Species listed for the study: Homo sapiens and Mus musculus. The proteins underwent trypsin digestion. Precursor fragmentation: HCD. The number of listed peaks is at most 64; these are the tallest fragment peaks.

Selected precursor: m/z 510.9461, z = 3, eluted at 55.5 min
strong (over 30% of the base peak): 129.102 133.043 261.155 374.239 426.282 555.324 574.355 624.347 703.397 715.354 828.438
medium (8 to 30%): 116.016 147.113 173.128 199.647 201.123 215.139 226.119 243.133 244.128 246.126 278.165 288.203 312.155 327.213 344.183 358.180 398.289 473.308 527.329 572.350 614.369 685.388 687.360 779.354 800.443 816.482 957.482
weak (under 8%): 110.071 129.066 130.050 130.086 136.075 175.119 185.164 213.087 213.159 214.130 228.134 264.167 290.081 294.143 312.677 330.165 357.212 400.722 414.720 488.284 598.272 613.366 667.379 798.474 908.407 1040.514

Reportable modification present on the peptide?
Yes. Modification(s): carbamidomethylation on C6.

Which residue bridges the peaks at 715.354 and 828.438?
The gap equals 113.084 and corresponds to leucine or isoleucine (L/I), which has a residue mass of 113.084.

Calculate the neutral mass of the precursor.
With 1.00728 as the proton mass, (m/z − 1.00728) × 3 = 1529.816 Da.

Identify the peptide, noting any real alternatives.
GRLVEC(cam)LETVLNK
Reliability: 0.99
Runners-up: none close

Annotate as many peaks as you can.
y1-H2O	129.10
y1-NH3	130.09
Imm-C(cam)	133.04
y1	147.11
internal TV-CO	173.13
internal LV-CO	185.16
internal TV	201.12
internal LV	213.16
b2	214.13
internal LE-CO	215.14
internal LN	228.13
internal LE	243.13
y2-NH3	244.13
y2	261.16
b5++	278.17
internal EC(cam)	290.08
internal ETV-H2O	312.16
b3	327.21
internal ETV	330.17
internal LET	344.18
y3-NH3	357.21
b6++	358.18
y3	374.24
a4	398.29
b7++	414.72
b4	426.28
y4	473.31
a5	527.33
b5	555.32
y5	574.36
y6-H2O	685.39
a6	687.36
y6	703.40
b6	715.35
y7-H2O	798.47
a7	800.44
y7	816.48
b7	828.44
b8	957.48
b9-H2O	1040.51

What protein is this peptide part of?
AP-2 complex subunit alpha-1 (AP2A1, O95782, Homo sapiens), residues 278 to 290; number of other genes with the same peptide: 1.

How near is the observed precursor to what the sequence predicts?
Calc. m/z 510.9485, error -4.6 ppm.

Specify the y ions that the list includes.
y1, y2, y3, y4, y5, y6 and y7.

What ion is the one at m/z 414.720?
The peak at m/z 414.720 comes from b7++, that is, the first 7 residues (GRLVECL), charge 2+.